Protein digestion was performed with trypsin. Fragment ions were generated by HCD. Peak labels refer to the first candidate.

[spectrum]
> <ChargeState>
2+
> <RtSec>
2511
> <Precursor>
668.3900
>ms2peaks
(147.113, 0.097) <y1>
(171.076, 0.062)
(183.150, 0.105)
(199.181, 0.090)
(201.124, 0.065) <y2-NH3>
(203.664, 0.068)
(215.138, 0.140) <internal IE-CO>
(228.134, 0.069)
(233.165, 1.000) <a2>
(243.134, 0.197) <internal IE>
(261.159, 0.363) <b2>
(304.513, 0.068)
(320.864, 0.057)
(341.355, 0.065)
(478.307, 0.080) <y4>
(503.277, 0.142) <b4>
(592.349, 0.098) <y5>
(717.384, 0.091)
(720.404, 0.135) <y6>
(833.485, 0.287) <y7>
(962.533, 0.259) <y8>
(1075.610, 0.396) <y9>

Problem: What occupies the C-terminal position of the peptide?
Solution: It is lysine (K).

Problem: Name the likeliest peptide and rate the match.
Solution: FIIELQNFIAK
Estimated confidence: almost certain
Other possibilities: none found

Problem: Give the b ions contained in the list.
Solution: b2 and b4.

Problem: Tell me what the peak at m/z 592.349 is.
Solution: m/z 592.349 is labelled y5, which refers to the last 5 residues (NFIAK), charge 1+.